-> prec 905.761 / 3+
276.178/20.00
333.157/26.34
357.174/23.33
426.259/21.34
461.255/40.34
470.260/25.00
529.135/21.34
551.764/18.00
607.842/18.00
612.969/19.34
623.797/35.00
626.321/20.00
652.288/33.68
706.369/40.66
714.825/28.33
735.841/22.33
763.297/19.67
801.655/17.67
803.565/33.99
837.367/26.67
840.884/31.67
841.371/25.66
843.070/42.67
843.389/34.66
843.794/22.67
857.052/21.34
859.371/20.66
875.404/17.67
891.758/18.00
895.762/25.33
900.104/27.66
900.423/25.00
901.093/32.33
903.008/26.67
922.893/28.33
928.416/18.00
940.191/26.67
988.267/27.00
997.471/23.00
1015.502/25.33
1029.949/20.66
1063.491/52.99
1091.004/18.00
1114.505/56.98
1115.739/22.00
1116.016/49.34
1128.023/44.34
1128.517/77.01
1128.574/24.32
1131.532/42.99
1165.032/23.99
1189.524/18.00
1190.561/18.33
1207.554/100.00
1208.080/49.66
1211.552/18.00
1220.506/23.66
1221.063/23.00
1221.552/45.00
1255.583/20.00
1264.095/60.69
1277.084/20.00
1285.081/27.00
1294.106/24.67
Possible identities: {"STLSVTC(cam)LVTGFYPDYIAVEWQK with a calcium ion in place of two protons (+37.947 Da) (unlocalised)": "30%"}
Precursor neutral mass: 2714.261 Da
Fragment ions: {"y3": 461.255, "b5-H2O": 470.260, "y21^3": 843.070, "y18^2": 1114.505, "y9": 1189.524, "y20^2": 1207.554, "y21-NH3^2": 1255.583, "y21^2": 1264.095}

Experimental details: organism=Ovis aries. Peptides were produced with trypsin as the protease. Acquired on timsTOF Pro.